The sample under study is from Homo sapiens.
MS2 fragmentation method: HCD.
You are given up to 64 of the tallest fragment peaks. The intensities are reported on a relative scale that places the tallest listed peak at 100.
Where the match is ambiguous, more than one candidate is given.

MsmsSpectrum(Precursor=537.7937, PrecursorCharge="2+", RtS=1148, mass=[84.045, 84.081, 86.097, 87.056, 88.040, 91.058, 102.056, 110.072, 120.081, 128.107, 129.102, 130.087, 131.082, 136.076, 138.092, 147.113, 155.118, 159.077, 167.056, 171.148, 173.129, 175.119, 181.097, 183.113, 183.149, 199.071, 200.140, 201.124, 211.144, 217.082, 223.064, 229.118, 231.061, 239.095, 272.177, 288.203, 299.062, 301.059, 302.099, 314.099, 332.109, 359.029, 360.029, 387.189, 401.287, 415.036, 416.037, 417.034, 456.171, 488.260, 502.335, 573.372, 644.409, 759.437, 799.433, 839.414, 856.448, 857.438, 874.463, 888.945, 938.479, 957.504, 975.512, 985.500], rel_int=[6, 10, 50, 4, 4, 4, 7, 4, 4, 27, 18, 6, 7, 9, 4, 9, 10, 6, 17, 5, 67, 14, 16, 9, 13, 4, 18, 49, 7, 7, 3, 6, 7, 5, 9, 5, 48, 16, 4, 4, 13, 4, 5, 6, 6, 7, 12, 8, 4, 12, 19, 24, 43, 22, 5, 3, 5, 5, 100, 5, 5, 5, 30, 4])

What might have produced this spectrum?
VTN[Deamidated]DAATILR
P(correct): 99%

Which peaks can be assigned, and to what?
175.12 = y1 +R; 288.20 = y2 +L; 401.29 = y3 +I; 502.34 = y4 +T; 573.37 = y5 +A; 644.41 = y6 +A; 759.44 = y7 +D; 874.46 = y8 +N[Deamidated]; 975.51 = y9 +T; 488.26 = y9²⁺; 201.12 = b2 +VT; 856.45 = y8-H2O; 857.44 = y8-NH3; 957.50 = y9-H2O; 183.11 = b2-H2O; 173.13 = a2; 199.07 = int TN[Deamidated]-H2O; 217.08 = int TN[Deamidated]; 231.06 = int N[Deamidated]D; 302.10 = int N[Deamidated]DA; 314.10 = int TN[Deamidated]D-H2O; 332.11 = int TN[Deamidated]D; 86.10 = imm. L/I; 88.04 = imm. D

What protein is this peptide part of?
T-complex protein 1 subunit theta (CCT8, P50990), residues 65 to 74.

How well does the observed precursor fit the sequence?
The m/z should be 537.7931 in theory, so the error is +1.1 ppm.

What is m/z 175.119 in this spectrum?
The peak at m/z 175.119 is the ion y1, which here means the last residue (R), charge 1+.

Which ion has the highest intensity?
The annotation at m/z 874.463 is y8, which stands for the last 8 residues (NDAATILR), charge 1+.